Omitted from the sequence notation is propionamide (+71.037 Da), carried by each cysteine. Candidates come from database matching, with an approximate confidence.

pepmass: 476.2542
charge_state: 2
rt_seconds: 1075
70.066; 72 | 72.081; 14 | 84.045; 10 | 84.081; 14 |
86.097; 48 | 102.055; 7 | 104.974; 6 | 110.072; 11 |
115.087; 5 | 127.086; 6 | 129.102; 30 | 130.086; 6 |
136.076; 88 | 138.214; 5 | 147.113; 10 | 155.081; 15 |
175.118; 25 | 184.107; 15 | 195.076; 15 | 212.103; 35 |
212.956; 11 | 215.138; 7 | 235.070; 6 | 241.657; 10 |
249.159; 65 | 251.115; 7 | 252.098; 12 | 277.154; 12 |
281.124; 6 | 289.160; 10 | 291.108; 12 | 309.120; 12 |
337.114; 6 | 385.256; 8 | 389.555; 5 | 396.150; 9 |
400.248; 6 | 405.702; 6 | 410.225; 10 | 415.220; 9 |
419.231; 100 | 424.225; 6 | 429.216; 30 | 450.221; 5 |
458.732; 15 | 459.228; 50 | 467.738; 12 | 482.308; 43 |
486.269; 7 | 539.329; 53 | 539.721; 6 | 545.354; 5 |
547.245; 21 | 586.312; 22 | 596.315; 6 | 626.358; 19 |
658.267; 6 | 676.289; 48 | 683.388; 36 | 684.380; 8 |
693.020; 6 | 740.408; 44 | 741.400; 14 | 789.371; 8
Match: NPGGSGPPLR
Probability correct: 99%
Other possibilities: none in contention
Chemical formula: C40H66N14O13; Calculated mass: 950.4934 Da; Mass error: +0.5 ppm; Explained intensity: 48%; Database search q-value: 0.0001; Protein match: Syntaxin-12 (STX12, A7MAZ2); Organism: Bos taurus; Observed mass: 950.494 Da; Stretches of unproven order: P8-L9
Peak annotations:
175.118	y(1)
385.256	y(3)
482.308	y(4)
539.329	y(5)
626.358	y(6)
683.388	y(7)
740.408	y(8)
419.231	y(9)++
212.103	b(2)
410.225	y(9)-H2O++
195.076	b(2)-NH3
251.115	b(3)-H2O
252.098	b(3)-NH3
309.120	b(4)-NH3
396.150	b(5)-NH3
184.107	a(2)
467.738	precursor-NH3++
127.086	int(PG-CO)
155.081	int(PG)
70.066	P immonium
86.097	L/I immonium

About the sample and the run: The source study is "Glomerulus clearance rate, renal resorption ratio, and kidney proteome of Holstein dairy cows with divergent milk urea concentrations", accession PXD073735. Sample from Bos taurus. Proteolysis was carried out with trypsin. The data come from Q Exactive HF.